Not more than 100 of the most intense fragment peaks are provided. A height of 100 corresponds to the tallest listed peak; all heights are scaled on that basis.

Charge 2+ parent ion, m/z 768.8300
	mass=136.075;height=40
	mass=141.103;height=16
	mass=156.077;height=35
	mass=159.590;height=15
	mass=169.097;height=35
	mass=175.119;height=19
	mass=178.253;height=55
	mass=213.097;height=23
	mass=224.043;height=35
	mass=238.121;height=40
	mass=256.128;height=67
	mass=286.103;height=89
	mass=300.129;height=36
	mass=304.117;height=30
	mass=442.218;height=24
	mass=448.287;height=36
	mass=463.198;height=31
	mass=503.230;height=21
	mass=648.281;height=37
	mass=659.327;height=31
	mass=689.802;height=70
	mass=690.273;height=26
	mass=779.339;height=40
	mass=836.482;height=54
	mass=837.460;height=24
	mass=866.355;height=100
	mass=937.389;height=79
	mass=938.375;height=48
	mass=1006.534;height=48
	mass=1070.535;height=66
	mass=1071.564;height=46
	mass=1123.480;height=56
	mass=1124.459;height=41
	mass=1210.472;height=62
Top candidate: GTPASWASMNAYSGH - very strong
Modified residues: none
Formula: C66H93N19O22S
Error: -0.6 ppm
Share of listed intensity explained: 49%
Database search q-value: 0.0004
Annotation:
| m/z | ion |
|---|---|
| 156.077 | y1 |
| 213.097 | y2 |
| 300.129 | y3 |
| 463.198 | y4 |
| 648.281 | y6 |
| 866.355 | y8 |
| 937.389 | y9 |
| 1123.480 | y10 |
| 1210.472 | y11 |
| 689.802 | y13^2 |
| 256.128 | b3 |
| 238.121 | b3-18 |
| 141.103 | int PA-28 |
| 169.097 | int PA |
| 136.075 | imm Y |

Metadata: Sample details: organism: Saccharomyces cerevisiae. Proteins were subjected to digestion with trypsin. Peptides were fragmented with HCD.